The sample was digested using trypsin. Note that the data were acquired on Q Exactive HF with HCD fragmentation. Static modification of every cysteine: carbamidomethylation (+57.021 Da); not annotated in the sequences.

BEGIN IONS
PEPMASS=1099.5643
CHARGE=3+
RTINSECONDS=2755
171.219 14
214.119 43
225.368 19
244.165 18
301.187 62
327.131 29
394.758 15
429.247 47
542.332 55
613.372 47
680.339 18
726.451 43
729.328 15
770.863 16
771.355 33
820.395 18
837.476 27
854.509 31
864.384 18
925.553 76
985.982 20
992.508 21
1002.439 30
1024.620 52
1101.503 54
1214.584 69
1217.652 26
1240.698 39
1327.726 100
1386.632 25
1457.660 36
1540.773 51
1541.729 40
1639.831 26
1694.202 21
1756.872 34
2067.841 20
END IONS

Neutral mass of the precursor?
A neutral mass of 3295.671 Da follows from (m/z − 1.00728) × 3.

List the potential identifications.
DYEWLASHVIGDATVVNVSSEVAQLAIQGPK [almost certain]

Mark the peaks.
int. VN (214.12); y2 (244.17); y3 (301.19); y4 (429.25); y5 (542.33); y6 (613.37); y7 (726.45); b13²⁺ (729.33); b14-H2O²⁺ (770.86); b15-H2O²⁺ (820.40); y8-NH3 (837.48); y8 (854.51); y9 (925.55); b8 (1002.44); y10 (1024.62); b9 (1101.50); b10 (1214.58); y12 (1240.70); y13 (1327.73); b12 (1386.63); b13 (1457.66); b16 (1756.87)

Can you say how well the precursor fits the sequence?
Theoretical m/z 1099.5648; mass error -0.4 ppm.

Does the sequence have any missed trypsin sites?
No, none.

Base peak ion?
m/z 1327.726 is due to y13, that is, the last 13 residues (SSEVAQLAIQGPK), charge 1+.